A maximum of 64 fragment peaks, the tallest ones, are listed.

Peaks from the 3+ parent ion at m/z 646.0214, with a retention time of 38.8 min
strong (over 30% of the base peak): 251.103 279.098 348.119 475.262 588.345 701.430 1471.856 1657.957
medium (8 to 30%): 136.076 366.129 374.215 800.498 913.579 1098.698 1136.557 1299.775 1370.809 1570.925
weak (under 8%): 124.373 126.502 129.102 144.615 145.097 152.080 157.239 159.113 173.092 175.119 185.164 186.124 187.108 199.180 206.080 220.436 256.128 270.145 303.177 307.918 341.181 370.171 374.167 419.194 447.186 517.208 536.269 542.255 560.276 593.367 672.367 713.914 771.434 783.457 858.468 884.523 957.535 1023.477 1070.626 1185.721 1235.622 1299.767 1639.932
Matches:
* DYSVTANSK[Carbamidomethyl]LVIITAGAR (0.90)
Modified residues: carbamidomethylation on K9
Elemental formula: C84H142N24O28
Calculated mass: 1935.0425 Da
Backbone bonds with an ion: 15 of 17
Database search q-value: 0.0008
Precursor neutral mass: 1935.042 Da
Residues the ladder does not order: D1-Y2, G16-A17
Fragment matches: 136.076 -> immonium Y, 145.097 -> internal-TA-CO, 159.113 -> internal-SV-CO, 173.092 -> internal-TA, 175.119 -> y1, 187.108 -> internal-SV, 251.103 -> a2, 279.098 -> b2, 303.177 -> y3, 348.119 -> b3-H2O, 366.129 -> b3, 374.167 -> internal-TANS, 374.215 -> y4, 447.186 -> b4-H2O, 475.262 -> y5, 588.345 -> y6, 593.367 -> y11^2, 701.430 -> y7, 800.498 -> y8, 913.579 -> y9, 1023.477 -> b9, 1098.698 -> y10, 1136.557 -> b10, 1185.721 -> y11, 1235.622 -> b11, 1299.775 -> y12, 1370.809 -> y13, 1471.856 -> y14, 1570.925 -> y15, 1657.957 -> y16

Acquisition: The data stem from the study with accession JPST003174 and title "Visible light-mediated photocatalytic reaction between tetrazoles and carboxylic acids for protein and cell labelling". Conditions of this sample: material: aldolase protein. Proteins were digested with trypsin. Fragmentation type: HCD.